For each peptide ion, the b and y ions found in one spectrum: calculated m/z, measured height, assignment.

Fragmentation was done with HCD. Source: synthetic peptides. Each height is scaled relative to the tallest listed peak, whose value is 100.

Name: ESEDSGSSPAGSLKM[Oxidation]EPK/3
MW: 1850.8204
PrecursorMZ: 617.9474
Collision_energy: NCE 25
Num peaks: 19
147.113 2 y1
217.082 9 b2
244.166 8 y2
346.124 2 b3
453.242 1 y8^2+
461.151 2 b4
520.244 1 y4
537.287 26 y10^2+
548.183 1 b5
580.803 30 y11^2+
624.319 29 y12^2+
648.339 2 y5
652.829 100 y13^2+
696.345 77 y14^2+
753.859 62 y15^2+
818.380 23 y16^2+
861.896 6 y17^2+
905.476 1 y8
1073.566 3 y10

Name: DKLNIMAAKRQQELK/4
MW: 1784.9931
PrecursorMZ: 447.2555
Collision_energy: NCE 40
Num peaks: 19
147.113 100 y1
244.129 15 b2
260.197 61 y2
357.213 33 b3
357.880 3 y9^3+
389.239 5 y3
401.233 5 y6^2+
401.561 2 y10^3+
465.280 13 y7^2+
471.256 40 b4
500.799 23 y8^2+
536.317 75 y9^2+
584.340 30 b5
601.837 36 y10^2+
658.379 4 y11^2+
801.458 10 y6
1000.590 7 y8
1071.627 4 y9
1202.667 3 y10

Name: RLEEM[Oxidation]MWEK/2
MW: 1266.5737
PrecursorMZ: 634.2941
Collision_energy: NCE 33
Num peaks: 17
147.113 100 y1
270.192 6 b2
276.155 47 y2
338.160 18 b5^2+
399.235 16 b3
403.680 2 b6^2+
462.235 28 y3
496.720 8 b7^2+
528.278 31 b4
561.241 5 b8^2+
675.313 43 b5
740.311 3 y5
806.354 83 b6
869.353 3 y6
992.433 41 b7
1111.480 2 y8
1121.475 31 b8

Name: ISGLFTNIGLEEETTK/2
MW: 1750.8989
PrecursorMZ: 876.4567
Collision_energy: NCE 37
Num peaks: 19
147.113 15 y1
201.123 23 b2
248.160 20 y2
258.145 88 b3
349.208 38 y3
371.229 8 b4
478.251 30 y4
518.297 3 b5
607.293 34 y5
619.345 3 b6
733.388 6 b7
736.336 33 y6
849.420 16 y7
906.441 100 y8
1019.526 29 y9
1133.568 22 y10
1234.616 30 y11
1381.685 18 y12
1638.822 2 y15

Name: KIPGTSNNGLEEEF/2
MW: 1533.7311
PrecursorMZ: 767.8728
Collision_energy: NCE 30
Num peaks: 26
166.086 89 y1
242.186 100 b2
295.129 17 y2
339.239 3 b3
396.261 2 b4
406.717 2 b8^2+
424.171 10 y3
435.227 17 b9^2+
491.769 11 b10^2+
497.308 9 b5
553.214 9 y4
556.291 14 b11^2+
584.340 3 b6
620.812 16 b12^2+
666.298 1 y5
685.333 10 b13^2+
698.383 5 b7
812.426 10 b8
837.362 3 y7
869.448 31 b9
951.405 2 y8
982.532 41 b10
1111.574 45 b11
1240.617 31 b12
1293.559 67 y12
1369.659 6 b13

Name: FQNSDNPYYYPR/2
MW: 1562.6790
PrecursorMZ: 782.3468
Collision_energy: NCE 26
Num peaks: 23
175.119 5 y1
272.172 59 y2
276.134 76 b2
390.177 15 b3
429.711 2 y6^2+
435.235 73 y3
477.209 5 b4
486.732 1 y7^2+
592.236 11 b5
598.298 26 y4
644.783 3 y10^2+
706.279 10 b6
708.813 7 y11^2+
761.362 11 y5
803.332 2 b7
858.414 100 y6
966.395 4 b8
972.457 42 y7
1087.484 24 y8
1129.458 8 b9
1174.516 32 y9
1288.559 100 y10
1292.522 4 b10

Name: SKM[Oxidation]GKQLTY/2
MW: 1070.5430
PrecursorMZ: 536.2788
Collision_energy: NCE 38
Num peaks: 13
182.081 100 y1
216.134 74 b2
283.129 67 y2
338.676 10 b6^2+
363.170 11 b3
395.218 5 b7^2+
445.742 6 b8^2+
492.763 8 y8^2+
548.286 15 b5
676.345 15 b6
709.388 11 y6
789.429 11 b7
856.423 17 y7

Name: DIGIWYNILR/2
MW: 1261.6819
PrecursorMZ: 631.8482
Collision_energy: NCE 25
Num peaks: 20
175.119 4 y1
229.118 23 b2
286.140 57 b3
288.203 4 y2
399.224 18 b4
401.287 2 y3
432.740 10 y6^2+
489.282 2 y7^2+
515.330 10 y4
517.793 1 y8^2+
574.335 1 y9^2+
585.303 6 b5
678.393 32 y5
748.366 1 b6
862.409 1 b7
864.473 100 y6
975.493 1 b8
977.557 5 y7
1034.578 43 y8
1088.578 1 b9

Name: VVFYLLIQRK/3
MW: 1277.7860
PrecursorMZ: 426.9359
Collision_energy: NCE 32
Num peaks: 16
147.113 4 y1
199.144 26 b2
272.682 3 y4^2+
303.214 7 y2
329.224 11 y5^2+
346.213 4 b3
385.766 25 y6^2+
431.272 39 y3
467.298 22 y7^2+
540.832 27 y8^2+
544.357 80 y4
590.366 7 y9^2+
657.441 100 y5
770.525 100 y6
933.588 35 y7
1080.656 3 y8

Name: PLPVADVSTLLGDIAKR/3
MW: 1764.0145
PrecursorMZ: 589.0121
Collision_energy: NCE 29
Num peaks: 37
175.119 2 y1
211.144 19 b2
244.171 1 y4^2+
301.685 1 y5^2+
303.214 1 y2
308.197 1 b3
330.195 1 y6^2+
374.251 1 y3
386.737 2 y7^2+
407.265 1 b4
443.279 1 y8^2+
478.302 1 b5
487.335 3 y4
493.803 1 y9^2+
537.319 1 y10^2+
586.854 2 y11^2+
593.329 1 b6
602.362 2 y5
644.367 2 y12^2+
659.383 13 y6
679.886 18 y13^2+
692.398 1 b7
729.420 6 y14^2+
772.468 7 y7
777.946 100 y15^2+
779.430 1 b8
834.488 3 y16^2+
880.477 1 b9
885.552 2 y8
986.599 2 y9
993.562 1 b10
1073.631 4 y10
1172.700 1 y11
1278.694 1 b13
1287.727 1 y12
1358.764 1 y13
1457.832 1 y14

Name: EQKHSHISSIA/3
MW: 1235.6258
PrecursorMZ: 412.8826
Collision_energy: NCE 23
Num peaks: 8
203.139 3 y2
258.108 6 b2
374.180 13 b6^2+
430.722 7 b7^2+
474.238 8 b8^2+
517.754 100 b9^2+
574.296 44 b10^2+
747.353 3 b6

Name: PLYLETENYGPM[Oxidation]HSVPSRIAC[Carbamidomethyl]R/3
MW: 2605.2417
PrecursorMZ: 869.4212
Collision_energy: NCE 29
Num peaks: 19
175.119 21 y1
211.144 100 b2
374.207 73 b3
406.187 8 y3
430.232 16 y7^2+
487.292 17 b4
523.282 6 y9^2+
616.334 19 b5
713.856 9 y12^2+
742.366 44 y13^2+
823.898 17 y14^2+
846.424 10 b7
880.920 26 y15^2+
945.441 23 y16^2+
995.965 73 y17^2+
1060.486 72 y18^2+
1117.028 45 y19^2+
1198.560 57 y20^2+
1255.102 10 y21^2+